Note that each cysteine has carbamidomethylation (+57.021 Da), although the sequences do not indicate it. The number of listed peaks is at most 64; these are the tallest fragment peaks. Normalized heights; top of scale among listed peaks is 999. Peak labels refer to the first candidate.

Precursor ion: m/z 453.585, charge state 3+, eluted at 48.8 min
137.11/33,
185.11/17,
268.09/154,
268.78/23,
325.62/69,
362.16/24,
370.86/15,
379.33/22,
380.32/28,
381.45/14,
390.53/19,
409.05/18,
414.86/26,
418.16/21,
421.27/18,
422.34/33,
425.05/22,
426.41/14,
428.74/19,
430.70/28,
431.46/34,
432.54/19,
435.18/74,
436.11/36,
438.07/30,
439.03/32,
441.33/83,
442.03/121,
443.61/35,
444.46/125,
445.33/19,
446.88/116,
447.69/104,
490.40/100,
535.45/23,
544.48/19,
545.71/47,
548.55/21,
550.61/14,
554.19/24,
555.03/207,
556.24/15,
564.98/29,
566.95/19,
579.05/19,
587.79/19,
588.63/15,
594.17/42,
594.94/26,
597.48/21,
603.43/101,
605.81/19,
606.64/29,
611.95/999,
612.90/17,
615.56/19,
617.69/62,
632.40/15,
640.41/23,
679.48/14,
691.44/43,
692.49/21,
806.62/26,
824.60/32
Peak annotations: y4 = 535.45, y4++ = 268.09, y5++ = 325.62, y7++ = 446.88, y8++ = 490.40, y9++ = 555.03, y10++ = 611.95, b3 = 380.32, b3-H2O = 362.16
Best candidate: K[Label:13C(6)15N(2)]NESLEDALR[Label:13C(6)15N(4)]R[Label:13C(6)15N(4)]
Confidence in the match: 99%
Other possibilities: none
Mods: a heavy SILAC label on K1, a heavy SILAC label on R10 and a heavy SILAC label on R11
Matched intensity: 49%
Bond coverage: 6 of 10
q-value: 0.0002
Protein's organism: Staphylococcus aureus
Stretches of unproven order: L5-E6, A8-R11

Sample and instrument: The sample was sourced from Staphylococcus aureus subsp. aureus str. Newman. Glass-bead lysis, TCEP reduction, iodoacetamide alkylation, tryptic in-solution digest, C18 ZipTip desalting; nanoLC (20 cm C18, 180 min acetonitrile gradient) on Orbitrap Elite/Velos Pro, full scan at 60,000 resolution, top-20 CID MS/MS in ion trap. Digestion: trypsin. Fragmentation: CID. MS2 resolution: low (0.5 m/z tolerance).